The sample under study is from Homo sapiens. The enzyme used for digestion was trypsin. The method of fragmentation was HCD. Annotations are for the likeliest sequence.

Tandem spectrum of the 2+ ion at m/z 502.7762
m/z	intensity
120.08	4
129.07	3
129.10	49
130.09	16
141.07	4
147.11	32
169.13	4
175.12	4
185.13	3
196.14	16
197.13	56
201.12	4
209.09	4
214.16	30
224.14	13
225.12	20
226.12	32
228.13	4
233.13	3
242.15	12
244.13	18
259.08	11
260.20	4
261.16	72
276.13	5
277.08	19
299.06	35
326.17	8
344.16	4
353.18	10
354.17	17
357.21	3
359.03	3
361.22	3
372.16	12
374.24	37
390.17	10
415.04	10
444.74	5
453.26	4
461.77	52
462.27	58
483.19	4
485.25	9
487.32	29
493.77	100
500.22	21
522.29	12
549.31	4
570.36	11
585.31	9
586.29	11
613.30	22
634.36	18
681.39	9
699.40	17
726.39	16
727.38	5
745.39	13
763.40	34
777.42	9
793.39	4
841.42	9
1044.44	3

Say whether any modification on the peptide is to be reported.
Yes. Mods: oxidation on M4.

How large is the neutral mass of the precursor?
1003.538 Da, from (m/z − 1.00728) × 2.

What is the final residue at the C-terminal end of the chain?
Lysine (K).

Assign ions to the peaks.
147.11: y1 +K
261.16: y2 +N
374.24: y3 +L
487.32: y4 +I
634.36: y5 +M[Oxidation]
763.40: y6 +E
242.15: b2 +QL
129.10: y1-H2O
130.09: y1-NH3
244.13: y2-NH3
357.21: y3-NH3
570.36: y5-CH4SO
699.40: y6-CH4SO
745.39: y6-H2O
224.14: b2-H2O
225.12: b2-NH3
353.18: b3-H2O
354.17: b3-NH3
500.22: b4-H2O
613.30: b5-H2O
726.39: b6-H2O
214.16: a2
493.77: prec-H2O 2+
228.13: int(LN)
259.08: int(EM[Oxidation]-H2O)
277.08: int(EM[Oxidation])
372.16: int(LEM[Oxidation]-H2O)
390.17: int(LEM[Oxidation])

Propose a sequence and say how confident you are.
QLEM[Oxidation]ILNK
Assignment confidence: very strong
Not ruled out: n/a

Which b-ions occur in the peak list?
b2.